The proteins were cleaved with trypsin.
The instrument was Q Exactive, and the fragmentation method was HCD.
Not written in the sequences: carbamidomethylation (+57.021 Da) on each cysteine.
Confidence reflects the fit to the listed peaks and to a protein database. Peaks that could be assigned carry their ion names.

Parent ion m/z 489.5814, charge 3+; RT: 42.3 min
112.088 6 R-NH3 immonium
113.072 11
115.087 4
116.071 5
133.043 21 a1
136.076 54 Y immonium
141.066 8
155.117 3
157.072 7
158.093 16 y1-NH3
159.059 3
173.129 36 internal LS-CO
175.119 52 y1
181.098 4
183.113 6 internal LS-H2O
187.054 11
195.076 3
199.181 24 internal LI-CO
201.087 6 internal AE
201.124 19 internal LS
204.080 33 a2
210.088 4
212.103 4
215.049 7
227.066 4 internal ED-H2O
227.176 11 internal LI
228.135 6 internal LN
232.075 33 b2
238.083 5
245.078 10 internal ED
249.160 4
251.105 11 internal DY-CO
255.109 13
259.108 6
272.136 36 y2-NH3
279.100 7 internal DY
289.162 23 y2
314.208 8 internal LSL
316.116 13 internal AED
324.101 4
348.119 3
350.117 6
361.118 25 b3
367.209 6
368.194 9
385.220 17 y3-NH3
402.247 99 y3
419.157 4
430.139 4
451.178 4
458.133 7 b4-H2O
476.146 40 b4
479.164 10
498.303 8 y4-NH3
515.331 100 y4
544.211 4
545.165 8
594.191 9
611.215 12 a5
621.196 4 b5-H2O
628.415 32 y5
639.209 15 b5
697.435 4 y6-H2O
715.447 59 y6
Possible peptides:
* CAEDYLSLILNR (99%)
Chemical formula: C63H103N17O21S; Monoisotopic mass: 1465.7235 Da; Precursor mass error: -0.8 ppm; Cleavages seen: 10 of 11; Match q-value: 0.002; Measured neutral mass: 1465.722 Da; Order taken from the database: C1-A2